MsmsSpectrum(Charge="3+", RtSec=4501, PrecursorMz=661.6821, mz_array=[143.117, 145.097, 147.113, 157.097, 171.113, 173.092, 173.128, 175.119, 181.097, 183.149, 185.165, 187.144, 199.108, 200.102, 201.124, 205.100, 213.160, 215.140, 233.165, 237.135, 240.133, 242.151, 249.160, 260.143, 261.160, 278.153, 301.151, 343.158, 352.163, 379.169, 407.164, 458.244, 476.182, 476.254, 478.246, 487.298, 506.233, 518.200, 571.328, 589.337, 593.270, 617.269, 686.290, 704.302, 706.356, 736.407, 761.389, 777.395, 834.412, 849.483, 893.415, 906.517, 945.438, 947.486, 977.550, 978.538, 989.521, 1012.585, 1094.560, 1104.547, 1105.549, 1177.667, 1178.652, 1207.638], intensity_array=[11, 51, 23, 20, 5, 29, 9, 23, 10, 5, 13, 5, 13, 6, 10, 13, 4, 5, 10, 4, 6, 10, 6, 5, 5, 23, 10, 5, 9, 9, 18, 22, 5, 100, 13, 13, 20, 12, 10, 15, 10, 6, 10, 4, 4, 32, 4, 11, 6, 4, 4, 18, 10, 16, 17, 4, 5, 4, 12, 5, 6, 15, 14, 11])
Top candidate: TAQPGDHVSIAGIFLPTMK
Confidence: almost certain, 99%
Monoisotopic mass: 1982.0295 Da
Explained intensity: 62%
Bonds covered: 12 of 18
Protein match: DNA replication licensing factor MCM7 (MCM7, A0A9D4FU75)
Protein's organism: Dreissena polymorpha
Measured neutral mass: 1982.024 Da
Explained peaks: 143.117 (internal GI-CO), 145.097 (a2), 147.113 (y1), 171.113 (internal GI), 173.092 (b2), 173.128 (internal SI-CO), 181.097 (y3-H2O^2+), 199.108 (internal PT), 200.102 (internal AQ), 201.124 (internal SI), 233.165 (internal IF-CO), 237.135 (internal HV), 242.151 (internal IAG), 260.143 (y2-H2O), 261.160 (internal IF), 278.153 (y2), 301.151 (b3), 352.163 (internal DHV), 458.244 (y4-H2O), 476.254 (y4), 506.233 (internal PGDHV), 571.328 (y5-H2O), 589.337 (y5), 593.270 (internal PGDHVS), 736.407 (y6), 849.483 (y7), 893.415 (b9), 906.517 (y8), 977.550 (y9), 1177.667 (y11)

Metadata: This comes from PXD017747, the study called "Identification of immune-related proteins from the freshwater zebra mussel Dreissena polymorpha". Source organism: Dreissena polymorpha. Protease: trypsin. What were the spectra measured on? Q Exactive HF.